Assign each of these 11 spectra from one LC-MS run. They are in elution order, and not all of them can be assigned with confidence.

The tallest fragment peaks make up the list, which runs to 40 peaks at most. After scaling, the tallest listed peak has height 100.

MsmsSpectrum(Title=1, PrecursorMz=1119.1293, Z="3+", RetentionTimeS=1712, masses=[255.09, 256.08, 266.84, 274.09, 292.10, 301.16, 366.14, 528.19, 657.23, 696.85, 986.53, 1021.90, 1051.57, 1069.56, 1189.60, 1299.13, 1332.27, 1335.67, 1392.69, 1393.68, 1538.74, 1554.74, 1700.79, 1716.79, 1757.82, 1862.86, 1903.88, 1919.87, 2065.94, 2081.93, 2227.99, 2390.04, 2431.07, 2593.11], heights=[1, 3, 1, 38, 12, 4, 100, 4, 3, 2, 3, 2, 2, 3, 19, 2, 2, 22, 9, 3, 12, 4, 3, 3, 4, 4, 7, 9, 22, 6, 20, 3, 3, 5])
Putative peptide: not identified

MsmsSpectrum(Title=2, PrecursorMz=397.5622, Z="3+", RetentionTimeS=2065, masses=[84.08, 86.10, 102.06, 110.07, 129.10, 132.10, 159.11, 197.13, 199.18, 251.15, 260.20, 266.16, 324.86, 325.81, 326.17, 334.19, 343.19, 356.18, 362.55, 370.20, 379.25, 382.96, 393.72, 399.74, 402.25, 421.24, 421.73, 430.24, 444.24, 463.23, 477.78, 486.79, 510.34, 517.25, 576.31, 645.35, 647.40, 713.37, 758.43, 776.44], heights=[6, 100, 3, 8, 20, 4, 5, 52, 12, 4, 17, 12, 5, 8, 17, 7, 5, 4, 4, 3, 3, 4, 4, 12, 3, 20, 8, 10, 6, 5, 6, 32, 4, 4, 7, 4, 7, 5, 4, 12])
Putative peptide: no reliable match

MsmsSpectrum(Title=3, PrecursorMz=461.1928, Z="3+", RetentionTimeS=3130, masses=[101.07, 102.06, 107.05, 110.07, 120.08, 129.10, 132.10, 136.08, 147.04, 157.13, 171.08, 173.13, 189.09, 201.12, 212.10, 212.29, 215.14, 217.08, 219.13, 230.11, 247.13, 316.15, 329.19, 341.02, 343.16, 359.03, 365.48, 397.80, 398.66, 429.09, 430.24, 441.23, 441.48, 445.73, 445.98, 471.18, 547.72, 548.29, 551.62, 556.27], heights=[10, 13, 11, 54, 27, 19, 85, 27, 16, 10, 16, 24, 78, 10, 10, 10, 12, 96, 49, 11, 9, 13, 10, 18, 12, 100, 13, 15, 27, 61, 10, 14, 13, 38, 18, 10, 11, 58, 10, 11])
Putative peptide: not identified

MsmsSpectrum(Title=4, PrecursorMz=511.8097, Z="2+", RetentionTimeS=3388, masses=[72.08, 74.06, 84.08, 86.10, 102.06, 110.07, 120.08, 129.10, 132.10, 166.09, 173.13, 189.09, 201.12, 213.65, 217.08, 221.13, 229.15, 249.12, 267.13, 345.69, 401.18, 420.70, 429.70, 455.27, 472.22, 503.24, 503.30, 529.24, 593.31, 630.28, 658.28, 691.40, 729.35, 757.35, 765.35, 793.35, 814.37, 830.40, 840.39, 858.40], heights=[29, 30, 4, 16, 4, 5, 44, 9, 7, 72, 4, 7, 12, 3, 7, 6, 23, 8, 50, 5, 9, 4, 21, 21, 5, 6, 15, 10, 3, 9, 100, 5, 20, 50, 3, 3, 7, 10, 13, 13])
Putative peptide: no confident match

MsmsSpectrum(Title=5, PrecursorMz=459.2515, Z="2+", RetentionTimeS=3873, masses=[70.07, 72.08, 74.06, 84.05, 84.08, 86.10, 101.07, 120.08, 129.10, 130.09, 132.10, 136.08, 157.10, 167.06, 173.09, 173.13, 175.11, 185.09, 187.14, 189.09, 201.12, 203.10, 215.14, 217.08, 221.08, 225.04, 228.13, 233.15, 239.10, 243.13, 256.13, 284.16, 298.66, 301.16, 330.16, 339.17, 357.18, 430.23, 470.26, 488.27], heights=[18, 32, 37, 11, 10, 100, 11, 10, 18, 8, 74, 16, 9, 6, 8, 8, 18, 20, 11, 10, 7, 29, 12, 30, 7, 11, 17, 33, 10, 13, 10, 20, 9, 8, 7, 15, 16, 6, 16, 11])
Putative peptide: TISAGPASTL
Certainty: 0.40
Other contenders: TTNISAPTL [0.30]; TGPTINTTI [0.10]
The evidence is split between these peptides.
Marked peaks under the best match: y1 = 132.10, y2 = 233.15, y5 = 488.27, b2 = 215.14, b5 = 430.23, y5-H2O = 470.26, b3-H2O = 284.16, a1 = 74.06, a2 = 187.14, internal IS-CO = 173.13, internal ST = 189.09, internal IS = 201.12, internal PAS = 256.13, internal PAST = 357.18, imm P = 70.07, imm L/I = 86.10

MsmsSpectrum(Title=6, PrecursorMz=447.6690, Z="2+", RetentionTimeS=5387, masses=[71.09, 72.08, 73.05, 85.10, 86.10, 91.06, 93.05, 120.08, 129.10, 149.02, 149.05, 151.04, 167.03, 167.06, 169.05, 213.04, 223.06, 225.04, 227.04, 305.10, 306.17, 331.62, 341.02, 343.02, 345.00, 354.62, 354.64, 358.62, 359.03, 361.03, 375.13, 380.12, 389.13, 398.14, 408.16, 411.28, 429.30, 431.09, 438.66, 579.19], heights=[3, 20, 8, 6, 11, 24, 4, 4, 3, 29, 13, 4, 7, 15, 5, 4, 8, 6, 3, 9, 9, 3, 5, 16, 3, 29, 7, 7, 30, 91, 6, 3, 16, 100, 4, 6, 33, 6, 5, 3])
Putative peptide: no peptide assigned

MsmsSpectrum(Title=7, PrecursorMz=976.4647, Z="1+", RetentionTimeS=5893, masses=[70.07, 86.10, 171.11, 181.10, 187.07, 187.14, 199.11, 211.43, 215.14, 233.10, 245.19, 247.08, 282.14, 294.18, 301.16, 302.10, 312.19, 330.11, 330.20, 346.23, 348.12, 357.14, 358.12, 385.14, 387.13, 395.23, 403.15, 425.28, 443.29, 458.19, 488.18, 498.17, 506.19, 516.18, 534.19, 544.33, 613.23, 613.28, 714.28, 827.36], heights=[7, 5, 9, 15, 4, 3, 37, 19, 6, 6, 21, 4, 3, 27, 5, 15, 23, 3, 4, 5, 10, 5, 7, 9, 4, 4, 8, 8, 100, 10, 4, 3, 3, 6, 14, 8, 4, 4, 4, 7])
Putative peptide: GEDMTPTLL
Certainty: 0.95
Share of listed intensity explained: 80%
Marked peaks: y2 = 245.19, y3 = 346.23, y4 = 443.29, y5 = 544.33, b2 = 187.07, b3 = 302.10, b5 = 534.19, y4-H2O = 425.28, b5-H2O = 516.18, b6-H2O = 613.23, b7-H2O = 714.28, b8-H2O = 827.36, a5 = 506.19, internal TP-CO = 171.11, internal TP-H2O = 181.10, internal TL-CO = 187.14, internal TP = 199.11, internal TL = 215.14, internal MT = 233.10, internal DM = 247.08, internal PTL-H2O = 294.18, internal PTL = 312.19, internal DMT-H2O = 330.11, internal DMT = 348.12, imm P = 70.07, imm L/I = 86.10

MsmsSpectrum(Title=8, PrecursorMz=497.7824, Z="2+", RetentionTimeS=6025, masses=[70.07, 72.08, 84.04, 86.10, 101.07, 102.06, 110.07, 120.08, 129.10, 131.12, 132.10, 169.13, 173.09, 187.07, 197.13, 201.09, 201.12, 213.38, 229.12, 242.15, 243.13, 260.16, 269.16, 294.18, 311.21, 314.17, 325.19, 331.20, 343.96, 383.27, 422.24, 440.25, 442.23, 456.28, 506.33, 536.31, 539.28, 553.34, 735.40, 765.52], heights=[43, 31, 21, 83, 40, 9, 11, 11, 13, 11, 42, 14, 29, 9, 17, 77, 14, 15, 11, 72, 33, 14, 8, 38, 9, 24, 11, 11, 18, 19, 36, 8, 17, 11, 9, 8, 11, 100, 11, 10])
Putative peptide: unknown

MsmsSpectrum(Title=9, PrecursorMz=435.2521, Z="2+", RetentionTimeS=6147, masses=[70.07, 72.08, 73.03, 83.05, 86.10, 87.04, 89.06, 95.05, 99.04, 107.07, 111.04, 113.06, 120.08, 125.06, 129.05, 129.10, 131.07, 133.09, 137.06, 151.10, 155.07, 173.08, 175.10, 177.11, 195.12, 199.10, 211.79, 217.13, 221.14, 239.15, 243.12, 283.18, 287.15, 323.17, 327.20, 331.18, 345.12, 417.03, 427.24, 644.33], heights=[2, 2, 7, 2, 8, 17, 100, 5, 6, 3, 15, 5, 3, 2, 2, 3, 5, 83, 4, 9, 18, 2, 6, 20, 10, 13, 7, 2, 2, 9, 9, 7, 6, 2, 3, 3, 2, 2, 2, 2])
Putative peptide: no peptide assigned

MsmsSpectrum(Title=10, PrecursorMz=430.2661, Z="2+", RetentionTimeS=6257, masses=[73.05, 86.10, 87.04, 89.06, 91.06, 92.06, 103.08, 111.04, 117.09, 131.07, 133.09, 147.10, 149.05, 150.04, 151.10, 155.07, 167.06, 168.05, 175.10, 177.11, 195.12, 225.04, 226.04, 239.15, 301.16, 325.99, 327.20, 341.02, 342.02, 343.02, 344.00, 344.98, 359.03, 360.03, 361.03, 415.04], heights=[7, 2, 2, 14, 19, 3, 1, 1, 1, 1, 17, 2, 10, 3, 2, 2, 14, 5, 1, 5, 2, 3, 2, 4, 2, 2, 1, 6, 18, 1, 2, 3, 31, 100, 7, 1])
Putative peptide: unassigned

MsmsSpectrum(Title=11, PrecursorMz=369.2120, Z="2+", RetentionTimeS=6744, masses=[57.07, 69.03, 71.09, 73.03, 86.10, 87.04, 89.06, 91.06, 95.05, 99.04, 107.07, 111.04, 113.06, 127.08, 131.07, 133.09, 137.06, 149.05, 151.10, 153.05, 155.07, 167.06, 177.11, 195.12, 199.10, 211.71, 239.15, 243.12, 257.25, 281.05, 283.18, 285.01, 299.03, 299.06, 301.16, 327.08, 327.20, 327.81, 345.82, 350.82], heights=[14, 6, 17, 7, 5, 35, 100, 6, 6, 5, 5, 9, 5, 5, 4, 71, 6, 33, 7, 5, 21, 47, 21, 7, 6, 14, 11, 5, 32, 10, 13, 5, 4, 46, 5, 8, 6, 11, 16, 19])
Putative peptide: unassigned

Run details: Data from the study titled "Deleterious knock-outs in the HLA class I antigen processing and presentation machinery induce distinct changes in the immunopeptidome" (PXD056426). The sample was taken from Homo sapiens. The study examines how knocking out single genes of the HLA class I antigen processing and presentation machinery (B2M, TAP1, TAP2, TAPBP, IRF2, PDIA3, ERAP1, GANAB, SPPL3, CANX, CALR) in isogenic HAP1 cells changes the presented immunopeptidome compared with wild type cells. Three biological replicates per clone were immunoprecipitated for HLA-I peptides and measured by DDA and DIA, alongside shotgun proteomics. Conditions of this sample: strain: HAP1; material: cultured cells; extract: HLA class I immunopeptides (W6/32 immunoprecipitation). The samples were not digested with a protease. The fragmentation method was HCD, and the measurements were made on Q Exactive HF.